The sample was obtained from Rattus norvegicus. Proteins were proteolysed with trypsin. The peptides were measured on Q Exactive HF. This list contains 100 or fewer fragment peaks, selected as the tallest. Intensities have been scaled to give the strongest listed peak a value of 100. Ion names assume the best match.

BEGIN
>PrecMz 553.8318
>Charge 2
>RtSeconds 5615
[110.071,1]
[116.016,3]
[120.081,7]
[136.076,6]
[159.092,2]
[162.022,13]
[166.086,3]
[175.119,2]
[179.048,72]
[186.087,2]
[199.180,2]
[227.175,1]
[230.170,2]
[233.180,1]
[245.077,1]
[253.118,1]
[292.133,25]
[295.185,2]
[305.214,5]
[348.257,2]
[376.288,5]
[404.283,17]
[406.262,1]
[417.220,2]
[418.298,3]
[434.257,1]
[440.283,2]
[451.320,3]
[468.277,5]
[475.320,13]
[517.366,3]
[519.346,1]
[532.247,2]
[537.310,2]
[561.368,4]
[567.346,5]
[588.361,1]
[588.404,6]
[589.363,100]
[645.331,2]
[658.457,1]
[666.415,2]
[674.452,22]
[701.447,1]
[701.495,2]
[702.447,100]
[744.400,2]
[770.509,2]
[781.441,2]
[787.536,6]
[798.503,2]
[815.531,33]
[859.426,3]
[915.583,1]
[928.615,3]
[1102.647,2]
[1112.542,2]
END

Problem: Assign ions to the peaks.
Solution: y1 (179.048), internal-AN (186.087), internal-LL-CO (199.180), internal-LL (227.175), y2 (292.133), cleaved tag (305.214), a1 (376.288), b1 (404.283), b2 (475.320), a3 (561.368), b3 (589.363), a4 (674.452), b4 (702.447), a5 (787.536), b5-NH3 (798.503), b5 (815.531), b6 (928.615)

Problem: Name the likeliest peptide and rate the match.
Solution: (+304.21)-VANLLLC(+57.02)
Estimated confidence: near certain, 99%
Lower-ranked matches: none in contention

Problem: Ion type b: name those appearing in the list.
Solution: b1, b2, b3, b4, b5 and b6.

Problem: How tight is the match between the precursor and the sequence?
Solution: theoretical_mz=553.8318; error=0.0 ppm.

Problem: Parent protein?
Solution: Late endosomal/lysosomal adaptor, MAPK and MTOR activator 2 (Lamtor2, A0A1B0GWT7), residues 214 to 220.